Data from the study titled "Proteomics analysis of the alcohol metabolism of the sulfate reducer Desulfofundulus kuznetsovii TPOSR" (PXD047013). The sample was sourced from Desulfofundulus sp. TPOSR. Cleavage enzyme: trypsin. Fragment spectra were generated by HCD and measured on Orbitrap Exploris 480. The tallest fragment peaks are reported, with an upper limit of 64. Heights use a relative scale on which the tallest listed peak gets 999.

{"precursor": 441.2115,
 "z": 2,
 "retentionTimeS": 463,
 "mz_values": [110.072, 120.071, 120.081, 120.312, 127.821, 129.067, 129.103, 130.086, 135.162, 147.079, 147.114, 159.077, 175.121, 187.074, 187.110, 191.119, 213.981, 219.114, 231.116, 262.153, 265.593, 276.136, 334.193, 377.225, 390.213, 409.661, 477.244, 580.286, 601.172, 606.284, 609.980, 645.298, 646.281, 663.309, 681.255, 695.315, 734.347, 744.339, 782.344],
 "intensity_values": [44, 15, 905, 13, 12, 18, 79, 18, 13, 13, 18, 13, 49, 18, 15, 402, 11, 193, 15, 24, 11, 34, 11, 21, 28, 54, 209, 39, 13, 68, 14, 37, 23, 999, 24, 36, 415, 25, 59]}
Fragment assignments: Imm-H (110.072), Imm-F (120.081), int. AG (129.067), y1 (175.121), a2 (191.119), b2 (219.114), b3 (276.136), y4 (606.284), y5-17 (646.281), y5 (663.309), y6 (734.347)
Candidate: FAGMHYR
Match confidence: probable, 90%
PTMs: none | Molecular formula: C40H56N12O9S | Theoretical neutral mass: 880.4014 Da | Precursor error: +8.0 ppm | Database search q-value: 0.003 | Protein match: Phosphoribosylamine--glycine ligase (purD, A0A6N7IU77) | Peptide ends: one end was not made by the enzyme